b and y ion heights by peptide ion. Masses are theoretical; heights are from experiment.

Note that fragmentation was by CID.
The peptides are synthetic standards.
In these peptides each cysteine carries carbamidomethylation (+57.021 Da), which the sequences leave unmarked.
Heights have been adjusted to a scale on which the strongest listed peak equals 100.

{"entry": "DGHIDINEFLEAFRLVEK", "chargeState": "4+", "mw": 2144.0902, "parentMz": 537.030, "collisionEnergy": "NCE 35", "mass": [173.06, 188.12, 212.10, 215.47, 269.62, 276.16, 288.18, 310.11, 326.16, 331.19, 368.89, 375.22, 383.18, 396.24, 417.91, 423.20, 431.76, 447.70, 460.92, 488.31, 496.28, 498.94, 521.24, 538.23, 552.82, 553.27, 574.97, 577.78, 590.97, 612.67, 623.99, 626.36, 642.30, 651.31, 658.35, 677.82, 690.88, 747.90, 751.35, 765.35, 791.48, 804.44, 829.40, 861.96, 862.51, 894.40, 918.50, 935.48, 1015.54, 1041.46], "y": [1, 1, 1, 1, 1, 2, 1, 32, 5, 1, 9, 4, 17, 4, 13, 30, 12, 31, 4, 3, 35, 40, 19, 1, 67, 75, 1, 6, 1, 1, 1, 100, 2, 14, 1, 2, 51, 17, 1, 8, 1, 1, 2, 1, 1, 9, 1, 1, 1, 1], "ion": ["b2", "y3++", "b4++", "y5+++", "b5++", "y2", "y7+++", "b3", "b6++", "y8+++", "y9+++", "y3", "b7++", "y6++", "y10+++", "b4", "y7++", "b8++", "y11+++", "y4", "y8++", "y12+++", "b9++", "b5", "y9++", "b14+++", "y14+++", "b10++", "b15+++", "y15+++", "b16+++", "y10++", "b11++", "b6", "y16+++", "b12++", "y11++", "y12++", "b13++", "b7", "y6", "y13++", "b14++", "y14++", "y7", "b8", "y15++", "b16++", "y17++", "b9"]}

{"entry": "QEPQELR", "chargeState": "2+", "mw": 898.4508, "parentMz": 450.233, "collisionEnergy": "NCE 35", "mass": [175.12, 258.11, 273.16, 288.20, 321.68, 355.16, 386.20, 417.25, 483.22, 545.30, 612.26, 642.36, 725.35, 771.40], "y": [11, 16, 1, 21, 100, 10, 2, 20, 1, 2, 1, 41, 2, 1], "ion": ["y1", "b2", "y4++", "y2", "y5++", "b3", "y6++", "y3", "b4", "y4", "b5", "y5", "b6", "y6"]}

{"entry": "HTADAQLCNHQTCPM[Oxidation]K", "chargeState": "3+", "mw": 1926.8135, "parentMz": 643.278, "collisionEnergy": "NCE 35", "mass": [196.10, 213.09, 239.11, 276.12, 294.15, 310.15, 369.18, 391.20, 425.18, 449.20, 459.20, 496.22, 506.22, 516.22, 551.23, 574.75, 596.24, 624.27, 652.28, 652.78, 689.30, 716.81, 737.36, 752.33, 769.32, 780.34, 809.84, 817.84, 845.36, 891.36, 895.88, 897.39, 917.40, 1011.43, 1031.44, 1148.49, 1191.47, 1276.55, 1304.55, 1377.60, 1432.61, 1537.63], "y": [1, 1, 14, 1, 1, 1, 2, 20, 9, 1, 8, 2, 1, 5, 14, 10, 8, 11, 11, 11, 6, 3, 5, 40, 23, 11, 20, 1, 100, 20, 77, 39, 6, 3, 4, 1, 2, 1, 1, 1, 1, 1], "ion": ["y3++", "b4++", "b2", "y4++", "y2", "b3", "b7++", "y3", "b4", "b8++", "y7++", "b5", "b9++", "y8++", "y4", "b10++", "y9++", "b6", "y5", "y10++", "b12++", "y11++", "b7", "y12++", "b13++", "y6", "y13++", "b14++", "y14++", "b15++", "y15++", "b8", "y7", "b9", "y8", "b10", "y9", "b11", "y10", "b12", "y11", "b13"]}

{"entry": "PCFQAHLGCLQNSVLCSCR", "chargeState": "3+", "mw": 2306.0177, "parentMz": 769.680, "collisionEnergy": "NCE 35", "mass": [258.09, 291.61, 335.15, 348.15, 371.16, 405.16, 422.18, 427.70, 441.20, 456.21, 498.22, 533.22, 536.23, 562.25, 582.21, 592.77, 604.25, 618.79, 656.80, 695.30, 698.81, 713.82, 727.32, 741.31, 757.34, 783.86, 794.36, 806.87, 852.39, 854.40, 863.41, 881.40, 887.91, 911.42, 943.43, 951.94, 986.94, 995.44, 1066.96, 1071.45, 1123.50, 1184.53, 1236.58, 1312.59, 1396.61, 1426.64, 1453.63, 1513.67, 1566.72, 1612.74, 1703.78, 1774.81], "y": [6, 1, 3, 2, 7, 4, 15, 4, 1, 3, 2, 7, 14, 2, 56, 15, 9, 3, 63, 100, 2, 51, 8, 23, 31, 14, 39, 25, 16, 24, 26, 41, 14, 8, 17, 8, 3, 50, 3, 7, 19, 9, 4, 7, 1, 1, 7, 1, 2, 1, 1, 1], "ion": ["b2", "y4++", "y2", "y5++", "b6++", "b3", "y3", "b7++", "y7++", "b8++", "y8++", "b4", "b9++", "y9++", "y4", "b10++", "b5", "y10++", "b11++", "y5", "y11++", "b12++", "y12++", "b6", "b13++", "y13++", "y6", "b14++", "y14++", "b7", "b15++", "y7", "y15++", "b8", "b16++", "y16++", "b17++", "y8", "b18++", "b9", "y9", "b10", "y10", "b11", "y11", "b12", "y12", "b13", "y13", "b14", "y14", "y15"]}

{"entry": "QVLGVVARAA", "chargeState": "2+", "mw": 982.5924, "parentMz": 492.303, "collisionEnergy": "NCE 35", "mass": [161.09, 228.13, 244.15, 293.69, 317.19, 322.20, 341.22, 378.74, 388.23, 398.24, 412.26, 428.27, 447.78, 487.30, 497.31, 586.37, 596.38, 643.39, 667.41, 756.47, 823.51, 855.54, 894.55], "y": [3, 23, 1, 1, 22, 1, 22, 24, 69, 12, 18, 1, 43, 100, 1, 15, 9, 53, 5, 59, 3, 1, 1], "ion": ["y2", "b2", "y5++", "y6++", "y3", "y7++", "b3", "y8++", "y4", "b4", "b8++", "y9++", "b9++", "y5", "b5", "y6", "b6", "y7", "b7", "y8", "b8", "y9", "b9"]}

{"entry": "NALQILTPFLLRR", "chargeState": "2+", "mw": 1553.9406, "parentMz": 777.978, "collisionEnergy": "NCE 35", "mass": [299.17, 331.22, 401.26, 427.23, 444.30, 451.78, 508.32, 540.31, 557.39, 564.87, 628.90, 653.40, 685.44, 704.46, 720.96, 754.45, 801.51, 851.50, 902.56, 998.57, 1015.64, 1111.65, 1128.73, 1224.74, 1256.78, 1369.87, 1380.84], "y": [38, 2, 5, 23, 3, 3, 11, 28, 4, 15, 21, 8, 52, 4, 26, 11, 42, 1, 37, 100, 37, 56, 18, 1, 9, 2, 55], "ion": ["b3", "y2", "y6++", "b4", "y3", "y7++", "y8++", "b5", "y4", "y9++", "y10++", "b6", "y11++", "y5", "y12++", "b7", "y6", "b8", "y7", "b9", "y8", "b10", "y9", "b11", "y10", "y11", "b12"]}

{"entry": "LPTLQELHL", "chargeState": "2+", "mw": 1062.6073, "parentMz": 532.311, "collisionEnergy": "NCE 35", "mass": [211.14, 256.15, 269.16, 312.19, 320.18, 376.72, 382.24, 425.28, 427.24, 466.76, 475.77, 511.29, 553.33, 639.35, 682.38, 752.43, 795.46, 853.48, 932.52, 950.53], "y": [5, 1, 6, 4, 1, 1, 8, 3, 4, 35, 100, 6, 2, 14, 7, 9, 5, 20, 2, 5], "ion": ["b2", "y4++", "y2", "b3", "y5++", "y6++", "y3", "b4", "y7++", "b8++", "y8++", "y4", "b5", "y5", "b6", "y6", "b7", "y7", "b8", "y8"]}

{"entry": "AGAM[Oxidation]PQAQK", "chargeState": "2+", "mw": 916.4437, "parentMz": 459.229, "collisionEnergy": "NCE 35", "mass": [147.11, 200.10, 275.17, 346.21, 347.14, 359.68, 395.20, 474.27, 571.32, 572.25, 643.29, 718.36, 771.35, 789.39, 846.41], "y": [4, 12, 8, 16, 64, 19, 29, 5, 100, 43, 11, 10, 12, 1, 1], "ion": ["y1", "b3", "y2", "y3", "b4", "y6++", "y7++", "y4", "y5", "b6", "b7", "y6", "b8", "y7", "y8"]}

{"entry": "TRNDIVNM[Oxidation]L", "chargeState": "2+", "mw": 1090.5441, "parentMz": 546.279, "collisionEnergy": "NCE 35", "mass": [244.12, 258.16, 279.14, 350.19, 372.20, 393.18, 407.21, 480.73, 487.23, 492.25, 495.76, 600.31, 605.33, 699.38, 720.36, 813.42, 834.40, 960.46, 990.50], "y": [1, 5, 19, 1, 2, 72, 3, 87, 9, 41, 1, 55, 4, 100, 1, 27, 5, 5, 1], "ion": ["b4++", "b2", "y2", "b6++", "b3", "y3", "b7++", "b8++", "b4", "y4", "y8++", "b5", "y5", "b6", "y6", "b7", "y7", "b8", "y8"]}